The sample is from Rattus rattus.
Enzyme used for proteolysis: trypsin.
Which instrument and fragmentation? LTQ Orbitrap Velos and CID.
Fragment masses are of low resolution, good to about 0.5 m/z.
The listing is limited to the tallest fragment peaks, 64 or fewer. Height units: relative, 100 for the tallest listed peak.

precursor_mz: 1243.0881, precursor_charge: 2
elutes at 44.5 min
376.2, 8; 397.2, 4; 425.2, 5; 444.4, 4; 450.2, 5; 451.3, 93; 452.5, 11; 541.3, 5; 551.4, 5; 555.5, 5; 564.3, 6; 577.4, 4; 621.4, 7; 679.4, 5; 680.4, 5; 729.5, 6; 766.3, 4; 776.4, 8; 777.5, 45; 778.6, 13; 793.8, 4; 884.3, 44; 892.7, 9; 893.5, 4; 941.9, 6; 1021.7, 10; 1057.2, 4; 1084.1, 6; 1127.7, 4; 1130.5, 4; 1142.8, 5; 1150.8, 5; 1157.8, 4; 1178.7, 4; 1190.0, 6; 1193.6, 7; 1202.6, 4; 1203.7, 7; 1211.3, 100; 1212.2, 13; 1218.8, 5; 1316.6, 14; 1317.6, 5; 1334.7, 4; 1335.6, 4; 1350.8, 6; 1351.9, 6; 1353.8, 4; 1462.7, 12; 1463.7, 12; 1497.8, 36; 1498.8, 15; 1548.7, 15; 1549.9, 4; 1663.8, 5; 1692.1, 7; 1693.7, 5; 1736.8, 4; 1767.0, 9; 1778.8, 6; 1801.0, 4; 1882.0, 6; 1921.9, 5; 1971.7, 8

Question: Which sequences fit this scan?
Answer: [Acetyl]-M[Oxidation]EGLDDGPDFLSEEDRGLK[iTRAQ8plex]
Probability correct: 99%

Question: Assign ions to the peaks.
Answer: 451.3 y1, 621.4 y3, 777.5 y4, 892.7 y5, 1021.7 y6, 1150.8 y7, 1350.8 y9, 1497.8 y10, 1767.0 y13, 884.3 y13^2, 1882.0 y14, 1084.1 y17^2, 376.2 b3, 776.4 b7, 1335.6 b12, 1921.9 b17, 452.5 y1 M+1, 778.6 y4 M+1, 1351.9 y9 M+1, 1498.8 y10 M+1

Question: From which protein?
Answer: Sorting nexin (Snx6, A0A8I5ZS69, Rattus norvegicus), residues 2 to 20.

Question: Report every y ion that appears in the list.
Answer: y1, y3, y4, y5, y6, y7, y9, y10, y13, y14 and y17.

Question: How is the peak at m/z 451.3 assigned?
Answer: Assignment for m/z 451.3: y1, i.e. the last residue (K), charge 1+.